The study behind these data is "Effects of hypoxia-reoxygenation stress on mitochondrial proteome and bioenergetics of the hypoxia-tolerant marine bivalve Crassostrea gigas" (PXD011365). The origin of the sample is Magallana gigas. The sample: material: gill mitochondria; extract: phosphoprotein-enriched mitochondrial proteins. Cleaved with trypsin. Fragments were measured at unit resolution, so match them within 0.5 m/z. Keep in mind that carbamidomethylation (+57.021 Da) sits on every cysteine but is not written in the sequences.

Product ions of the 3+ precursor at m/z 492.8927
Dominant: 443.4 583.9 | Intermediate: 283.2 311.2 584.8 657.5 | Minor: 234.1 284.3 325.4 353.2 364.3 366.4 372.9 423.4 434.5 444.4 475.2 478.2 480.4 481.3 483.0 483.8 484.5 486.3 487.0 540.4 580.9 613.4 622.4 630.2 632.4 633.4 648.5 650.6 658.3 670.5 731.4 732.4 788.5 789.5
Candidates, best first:
  YFSDCAIKEESK (strong)
Modifications: only the fixed ones; Calculated monoisotopic mass: 1475.6602 Da; Error: -2.7 ppm; Intensity explained: 52%
Identified fragments:
  234.1 y2
  283.2 a2
  311.2 b2
  483.0 y8^2+
  540.4 y9^2+
  583.9 y10^2+
  622.4 b10^2+
  657.5 y11^2+